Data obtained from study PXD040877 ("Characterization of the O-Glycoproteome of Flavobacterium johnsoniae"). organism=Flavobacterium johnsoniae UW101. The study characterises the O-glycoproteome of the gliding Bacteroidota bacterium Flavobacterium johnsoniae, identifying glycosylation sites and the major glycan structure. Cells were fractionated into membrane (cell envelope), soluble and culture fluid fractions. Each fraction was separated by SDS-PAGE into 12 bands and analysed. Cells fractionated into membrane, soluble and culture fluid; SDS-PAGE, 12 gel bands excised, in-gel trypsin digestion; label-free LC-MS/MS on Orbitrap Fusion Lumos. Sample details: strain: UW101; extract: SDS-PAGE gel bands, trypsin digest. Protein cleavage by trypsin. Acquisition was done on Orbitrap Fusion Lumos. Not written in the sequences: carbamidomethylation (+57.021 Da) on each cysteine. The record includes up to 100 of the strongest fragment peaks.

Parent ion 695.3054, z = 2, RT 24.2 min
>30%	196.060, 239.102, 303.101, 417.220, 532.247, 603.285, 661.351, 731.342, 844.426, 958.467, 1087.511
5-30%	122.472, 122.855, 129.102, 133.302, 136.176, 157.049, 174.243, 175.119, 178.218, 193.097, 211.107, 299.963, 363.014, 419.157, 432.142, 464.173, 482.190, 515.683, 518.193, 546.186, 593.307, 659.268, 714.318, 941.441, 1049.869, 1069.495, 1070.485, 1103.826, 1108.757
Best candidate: [Delta:H(2)C(2)]-EM[Oxidation]ENLQADNQR
Posterior probability: 0.90
PTMs: an acetaldehyde adduct on the N-terminus and oxidation on M2
Calculated mass: 1388.5990 Da
Bond coverage: 8 of 10
Species: Flavobacterium johnsoniae
Observed mass: 1388.596 Da
Peaks accounted for:
mz,ion
175.12,y1
417.22,y3
532.25,y4
603.29,y5
731.34,y6
844.43,y7
958.47,y8
1087.51,y9
303.10,b2
432.14,b3
546.19,b4
659.27,b5
714.32,y6-NH3
941.44,y8-NH3
1069.50,y9-H2O
1070.49,y9-NH3
239.10,b2-CH4SO
482.19,b4-CH4SO
518.19,a4